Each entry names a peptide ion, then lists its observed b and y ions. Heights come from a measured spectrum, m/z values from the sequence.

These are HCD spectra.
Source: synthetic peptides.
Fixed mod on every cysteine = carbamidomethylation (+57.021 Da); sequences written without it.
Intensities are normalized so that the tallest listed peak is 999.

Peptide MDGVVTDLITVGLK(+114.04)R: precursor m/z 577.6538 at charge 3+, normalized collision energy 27
175.119(30) [y1]; 247.075(150) [b2]; 294.185(20) [y4++]; 304.096(100) [b3]; 343.719(80) [y5++]; 394.243(70) [y6++];
403.165(80) [b4]; 417.257(90) [y2]; 450.785(40) [y7++]; 502.233(50) [b5]; 530.341(160) [y3]; 587.362(999) [y4];
615.364(50) [y10++]; 664.898(130) [y11++]; 686.431(370) [y5]; 718.308(130) [b7]; 742.943(90) [y13++]; 787.478(759) [y6];
800.457(110) [y14++]; 831.392(230) [b8]; 900.562(150) [y7]; 944.476(60) [b9]; 1013.647(40) [y8]; 1045.523(30) [b10];
1128.674(50) [y9]; 1229.721(40) [y10]

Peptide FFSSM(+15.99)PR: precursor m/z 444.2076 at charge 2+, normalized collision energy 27
272.172(40) [y2]; 295.144(120) [b2]; 370.673(30) [y6++]; 419.207(20) [y3]; 506.239(110) [y4]; 593.271(999) [y5];
740.340(220) [y6]

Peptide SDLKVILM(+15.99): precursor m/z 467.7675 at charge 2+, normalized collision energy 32
166.053(999) [y1]; 203.066(190) [b2]; 279.137(340) [y2]; 316.150(60) [b3]; 392.221(40) [y3]; 444.245(70) [b4];
491.290(30) [y4]; 543.314(300) [b5]; 619.385(160) [y5]; 656.398(270) [b6]; 732.469(170) [y6]; 769.482(70) [b7];
847.496(30) [y7]

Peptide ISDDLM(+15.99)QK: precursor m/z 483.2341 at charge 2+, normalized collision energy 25
147.113(20) [y1]; 201.123(290) [b2]; 275.171(30) [y2]; 316.150(20) [b3]; 422.207(60) [y3]; 426.692(50) [y7++];
431.177(30) [b4]; 535.291(70) [y4]; 650.318(110) [y5]; 765.345(599) [y6]; 852.377(999) [y7]

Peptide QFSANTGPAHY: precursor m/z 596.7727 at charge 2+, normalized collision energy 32
182.081(70) [y1]; 276.134(210) [b2]; 319.140(719) [y2]; 363.166(160) [b3]; 390.177(60) [y3]; 487.230(350) [y4];
506.236(130) [b10++]; 544.251(709) [y5]; 645.299(539) [y6]; 759.342(549) [y7]; 830.379(310) [y8]; 917.411(999) [y9];
1011.464(40) [b10]; 1064.480(150) [y10]

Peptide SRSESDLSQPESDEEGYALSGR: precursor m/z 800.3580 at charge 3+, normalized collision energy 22
232.140(53) [y2]; 319.172(173) [y3]; 388.183(80) [b7++]; 431.699(80) [b8++]; 432.257(107) [y4]; 495.728(80) [b9++];
503.294(146) [y5]; 544.254(27) [b10++]; 592.265(13) [y11++]; 608.776(40) [b11++]; 652.292(40) [b12++]; 662.274(93) [b6];
666.357(67) [y6]; 705.313(999) [y13++]; 709.805(27) [b13++]; 723.378(240) [y7]; 769.342(53) [y14++]; 774.326(80) [b14++];
775.358(213) [b7]; 812.858(27) [y15++]; 838.848(107) [b15++]; 852.421(120) [y8]; 862.390(120) [b8]; 867.358(53) [b16++];
948.890(53) [b17++]; 981.464(53) [y9]; 984.409(67) [b18++]; 990.449(679) [b9]; 1040.951(53) [b19++]; 1084.467(27) [b20++];
1096.491(67) [y10]; 1183.523(120) [y11]; 1216.544(27) [b11]; 1312.565(27) [y12]; 1409.618(306) [y13]

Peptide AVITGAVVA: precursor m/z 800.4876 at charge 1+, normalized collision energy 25
171.113(20) [b2]; 189.123(10) [y2]; 284.197(40) [b3]; 385.245(70) [b4]; 416.250(20) [y5]; 442.266(130) [b5];
513.303(739) [b6]; 517.298(90) [y6]; 612.372(999) [b7]; 630.382(30) [y7]; 711.440(360) [b8]

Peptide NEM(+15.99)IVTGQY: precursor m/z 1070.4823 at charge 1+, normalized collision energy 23
244.093(30) [b2]; 310.140(20) [y2]; 367.161(20) [y3]; 391.128(350) [b3]; 468.209(90) [y4]; 504.212(779) [b4];
567.277(250) [y5]; 603.281(999) [b5]; 680.361(100) [y6]; 704.328(500) [b6]; 761.350(170) [b7]; 827.397(80) [y7];
889.408(549) [b8]; 956.439(20) [y8]

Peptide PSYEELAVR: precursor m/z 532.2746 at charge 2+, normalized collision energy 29
175.119(180) [y1]; 185.092(599) [b2]; 274.187(70) [y2]; 345.224(180) [y3]; 348.155(110) [b3]; 440.232(40) [y7++];
458.309(220) [y4]; 477.198(150) [b4]; 587.351(350) [y5]; 606.241(80) [b5]; 716.394(460) [y6]; 719.325(40) [b6];
790.362(40) [b7]; 879.457(919) [y7]; 889.430(20) [b8]; 966.489(999) [y8]

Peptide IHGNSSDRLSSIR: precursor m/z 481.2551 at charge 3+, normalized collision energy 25
251.150(191) [b2]; 366.230(42) [y6++]; 567.797(42) [y10++]; 596.307(999) [y11++]; 664.837(85) [y12++]